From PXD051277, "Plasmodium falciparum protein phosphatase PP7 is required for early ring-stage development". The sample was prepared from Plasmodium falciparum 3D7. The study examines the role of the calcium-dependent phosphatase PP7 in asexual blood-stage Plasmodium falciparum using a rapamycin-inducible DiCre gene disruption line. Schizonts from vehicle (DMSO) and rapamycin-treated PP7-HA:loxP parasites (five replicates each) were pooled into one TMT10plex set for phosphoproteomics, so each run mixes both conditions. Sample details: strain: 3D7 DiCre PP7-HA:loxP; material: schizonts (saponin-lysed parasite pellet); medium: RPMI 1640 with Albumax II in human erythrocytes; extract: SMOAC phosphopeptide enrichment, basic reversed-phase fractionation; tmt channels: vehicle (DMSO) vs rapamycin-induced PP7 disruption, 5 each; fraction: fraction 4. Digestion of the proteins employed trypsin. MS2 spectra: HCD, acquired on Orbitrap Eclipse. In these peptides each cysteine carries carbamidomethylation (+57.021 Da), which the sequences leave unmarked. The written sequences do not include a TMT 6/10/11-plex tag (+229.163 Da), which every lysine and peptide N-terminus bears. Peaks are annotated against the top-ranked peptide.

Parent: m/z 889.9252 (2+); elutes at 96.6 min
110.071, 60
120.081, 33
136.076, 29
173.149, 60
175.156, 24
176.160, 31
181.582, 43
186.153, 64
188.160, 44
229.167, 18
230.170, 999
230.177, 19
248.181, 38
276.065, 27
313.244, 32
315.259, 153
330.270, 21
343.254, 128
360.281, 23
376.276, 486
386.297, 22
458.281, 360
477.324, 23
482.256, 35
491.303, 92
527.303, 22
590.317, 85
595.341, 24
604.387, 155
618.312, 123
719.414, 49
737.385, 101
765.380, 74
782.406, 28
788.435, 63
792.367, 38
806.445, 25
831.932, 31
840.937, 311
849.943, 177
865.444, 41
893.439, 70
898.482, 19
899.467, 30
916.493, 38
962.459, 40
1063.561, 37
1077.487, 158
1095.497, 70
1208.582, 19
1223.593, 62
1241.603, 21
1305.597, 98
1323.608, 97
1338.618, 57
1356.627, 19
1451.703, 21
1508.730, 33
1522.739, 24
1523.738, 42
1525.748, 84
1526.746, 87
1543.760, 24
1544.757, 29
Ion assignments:
y1	376.276
y2	491.303
y3	604.387
y4	719.414
b1	343.254
b2	458.281
b3	618.312
b4	765.380
b5	893.439
y5-H3PO4	788.435
y6-H3PO4	916.493
y7-H3PO4	1063.561
y8-H3PO4	1223.593
y9-H3PO4	1338.618
b6-H3PO4	962.459
b7-H3PO4	1077.487
b9-H3PO4	1305.597
a1	315.259
a3	590.317
a4	737.385
a5	865.444
prec-H3PO4++	840.937
int. DC	276.065
immonium F	120.081
cleaved tag	230.170
Possible peptides:
- IDCFQS[Phospho]DIDK: high, 99%
PTMs: phosphorylation on S6
Theoretical neutral mass: 1777.8363 Da
Bond coverage: 9 of 9
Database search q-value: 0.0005
Taxon: Plasmodium falciparum
Measured neutral mass: 1777.836 Da